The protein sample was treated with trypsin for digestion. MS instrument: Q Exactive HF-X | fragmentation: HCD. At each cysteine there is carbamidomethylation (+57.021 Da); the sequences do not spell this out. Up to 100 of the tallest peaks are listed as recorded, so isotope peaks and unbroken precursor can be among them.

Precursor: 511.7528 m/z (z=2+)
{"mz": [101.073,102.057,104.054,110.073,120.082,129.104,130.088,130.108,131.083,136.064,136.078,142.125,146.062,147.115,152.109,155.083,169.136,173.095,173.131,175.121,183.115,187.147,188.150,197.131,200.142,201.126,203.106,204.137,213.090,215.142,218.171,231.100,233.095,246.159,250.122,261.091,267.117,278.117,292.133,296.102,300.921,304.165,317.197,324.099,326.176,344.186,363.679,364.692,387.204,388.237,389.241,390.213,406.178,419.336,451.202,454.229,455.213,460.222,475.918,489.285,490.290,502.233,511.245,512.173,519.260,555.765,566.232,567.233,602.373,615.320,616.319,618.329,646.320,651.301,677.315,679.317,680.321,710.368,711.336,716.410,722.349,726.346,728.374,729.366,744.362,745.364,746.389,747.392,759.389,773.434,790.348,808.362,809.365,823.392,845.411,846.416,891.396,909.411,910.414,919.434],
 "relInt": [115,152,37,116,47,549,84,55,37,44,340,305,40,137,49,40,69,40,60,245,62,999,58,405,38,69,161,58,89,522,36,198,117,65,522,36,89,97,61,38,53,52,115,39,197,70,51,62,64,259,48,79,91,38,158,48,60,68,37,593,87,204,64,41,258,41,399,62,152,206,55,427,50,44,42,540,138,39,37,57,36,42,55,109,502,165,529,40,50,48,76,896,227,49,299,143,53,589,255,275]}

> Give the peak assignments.
immonium E at 102.057, immonium M at 104.054, y1 at 175.121, a2 at 187.147, a2+i at 188.150, b2-18 at 197.131, b2 at 215.142, y2 at 304.165, b3-18 at 326.176, b3 at 344.186, y3-64 at 387.204, y3 at 451.202, y7(2+) at 455.213, y4-64 at 502.233, y4 at 566.232, y4+i at 567.233, y5-64 at 615.320, y5-64+i at 616.319, y5 at 679.317, y5+i at 680.321, y6-64 at 744.362, y6-64+i at 745.364, y6-18 at 790.348, y6 at 808.362, y6+i at 809.365, y7-64 at 845.411, y7-64+i at 846.416, y7-18 at 891.396, y7 at 909.411, y7+i at 910.414

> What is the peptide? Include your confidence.
ITEIDM[Oxidation]ER [firm, 99%]